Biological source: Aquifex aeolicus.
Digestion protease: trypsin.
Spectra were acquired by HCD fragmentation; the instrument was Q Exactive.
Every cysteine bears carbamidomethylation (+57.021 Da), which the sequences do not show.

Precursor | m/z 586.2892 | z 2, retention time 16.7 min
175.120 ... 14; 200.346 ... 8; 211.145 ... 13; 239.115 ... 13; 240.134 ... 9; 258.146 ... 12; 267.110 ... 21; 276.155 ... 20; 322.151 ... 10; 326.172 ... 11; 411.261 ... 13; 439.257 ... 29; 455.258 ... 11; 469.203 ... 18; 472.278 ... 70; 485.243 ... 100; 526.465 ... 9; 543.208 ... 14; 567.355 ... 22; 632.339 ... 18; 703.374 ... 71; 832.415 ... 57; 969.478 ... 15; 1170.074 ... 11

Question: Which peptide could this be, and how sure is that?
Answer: TTHEAGGITER
Reliability: confident, 99%

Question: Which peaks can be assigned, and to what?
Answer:
mz,ion
175.12,y1
239.12,int. TH
267.11,int. HE
322.15,b3-18
469.20,b4
485.24,y9(2+)
632.34,y6
703.37,y7
832.42,y8
969.48,y9

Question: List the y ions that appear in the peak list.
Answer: y1, y6, y7, y8 and y9.

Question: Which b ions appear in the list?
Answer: b4.

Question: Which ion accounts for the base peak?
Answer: The annotation at m/z 485.243 is y9(2+), which stands for the last 9 residues (HEAGGITER), charge 2+.